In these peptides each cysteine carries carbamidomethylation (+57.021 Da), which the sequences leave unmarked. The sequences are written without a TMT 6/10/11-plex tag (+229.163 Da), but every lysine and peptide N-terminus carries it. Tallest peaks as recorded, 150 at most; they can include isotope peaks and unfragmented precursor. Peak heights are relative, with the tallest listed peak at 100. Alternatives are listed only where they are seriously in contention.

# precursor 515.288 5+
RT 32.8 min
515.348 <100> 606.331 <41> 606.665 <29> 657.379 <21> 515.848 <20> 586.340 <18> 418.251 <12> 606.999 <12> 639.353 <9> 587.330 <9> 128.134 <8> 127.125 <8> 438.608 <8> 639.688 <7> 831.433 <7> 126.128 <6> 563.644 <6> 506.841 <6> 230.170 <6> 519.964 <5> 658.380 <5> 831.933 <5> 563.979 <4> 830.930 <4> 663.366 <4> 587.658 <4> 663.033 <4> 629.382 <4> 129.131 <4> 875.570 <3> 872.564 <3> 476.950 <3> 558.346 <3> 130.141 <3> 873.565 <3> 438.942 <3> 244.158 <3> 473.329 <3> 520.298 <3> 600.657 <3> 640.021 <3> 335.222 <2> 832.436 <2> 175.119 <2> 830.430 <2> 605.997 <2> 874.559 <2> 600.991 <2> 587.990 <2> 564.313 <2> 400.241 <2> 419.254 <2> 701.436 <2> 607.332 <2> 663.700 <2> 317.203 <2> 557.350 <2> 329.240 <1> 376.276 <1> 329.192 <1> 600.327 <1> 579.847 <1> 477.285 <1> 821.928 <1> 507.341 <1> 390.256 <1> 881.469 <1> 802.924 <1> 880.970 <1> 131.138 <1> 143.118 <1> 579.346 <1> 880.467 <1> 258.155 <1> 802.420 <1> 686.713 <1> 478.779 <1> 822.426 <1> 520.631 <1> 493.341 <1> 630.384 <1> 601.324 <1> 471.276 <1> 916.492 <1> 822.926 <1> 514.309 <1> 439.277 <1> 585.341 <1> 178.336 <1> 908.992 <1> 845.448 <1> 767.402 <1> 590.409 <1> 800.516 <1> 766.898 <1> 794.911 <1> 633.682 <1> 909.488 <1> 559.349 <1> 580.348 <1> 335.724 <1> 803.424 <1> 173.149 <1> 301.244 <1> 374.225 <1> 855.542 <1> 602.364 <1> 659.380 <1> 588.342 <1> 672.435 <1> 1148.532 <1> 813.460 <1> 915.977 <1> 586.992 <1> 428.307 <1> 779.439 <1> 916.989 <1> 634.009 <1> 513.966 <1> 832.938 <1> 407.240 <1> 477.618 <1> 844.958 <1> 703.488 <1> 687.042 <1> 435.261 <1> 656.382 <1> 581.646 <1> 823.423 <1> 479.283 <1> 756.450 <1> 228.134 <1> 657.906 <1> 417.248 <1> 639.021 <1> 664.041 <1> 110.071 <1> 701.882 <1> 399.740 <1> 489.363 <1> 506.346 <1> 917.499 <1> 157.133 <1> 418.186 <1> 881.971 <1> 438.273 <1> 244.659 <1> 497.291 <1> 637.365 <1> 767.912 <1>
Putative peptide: STPAAVGAMEDKSAEHKR
Estimated confidence: confident
Formula: C101[13C]12H189N28[15N]3O34S
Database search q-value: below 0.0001
Protein: Testin (TES, Q9UGI8)
Protein positions: 214-231
Precursor neutral mass: 2571.404 Da
Residues the ladder does not order: H16-K17
Labelled peaks: immonium H = 110.07 | reporter = 126.13 | reporter = 127.13 | reporter = 128.13 | reporter = 129.13 | reporter = 130.14 | reporter = 131.14 | y1 = 175.12 | int. AVG = 228.13 | whole tag = 230.17 | b1 = 317.20 | y3^2+ = 335.22 | y3^2+ isotope = 335.72 | a2 = 390.26 | y4^2+ = 399.74 | b2-H2O = 400.24 | b2 = 418.25 | b2 isotope = 419.25 | y5^2+ = 435.26 | y7^3+ = 438.61 | y7^3+ isotope = 438.94 | y7^3+ 2nd isotope = 439.28 | y8^3+ = 476.95 | y8^3+ isotope = 477.29 | y8^3+ 2nd isotope = 477.62 | y6^2+ = 478.78 | y6^2+ isotope = 479.28 | b3-H2O = 497.29 | y9^3+ = 519.96 | y9^3+ isotope = 520.30 | y9^3+ 2nd isotope = 520.63 | a4 = 558.35 | a4 isotope = 559.35 | y10^3+ = 563.64 | y10^3+ isotope = 563.98 | y10^3+ 2nd isotope = 564.31 | b4 = 586.34 | y12^3+ = 606.33 | y12^3+ isotope = 606.67 | y12^3+ 2nd isotope = 607.00 | y12^3+ 3rd isotope = 607.33 | a5 = 629.38 | a5 isotope = 630.38 | y13^3+ = 639.35 | y13^3+ isotope = 639.69 | y13^3+ 2nd isotope = 640.02 | b5 = 657.38 | b5 isotope = 658.38 | b5 2nd isotope = 659.38 | y14^3+ = 663.03 | y14^3+ isotope = 663.37 | y14^3+ 2nd isotope = 663.70 | y15^3+ = 686.71 | y15^3+ isotope = 687.04 | b6 = 756.45 | y9^2+ = 779.44 | b7 = 813.46 | y10^2+ = 844.96 | y12^2+ = 908.99 | y12^2+ isotope = 909.49

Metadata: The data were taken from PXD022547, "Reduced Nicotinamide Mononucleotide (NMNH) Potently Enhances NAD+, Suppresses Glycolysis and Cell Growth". The sample originates from Homo sapiens. Experimental condition: material: cultured cells. Proteins were proteolysed with trypsin. Acquired on Orbitrap Fusion Lumos with HCD.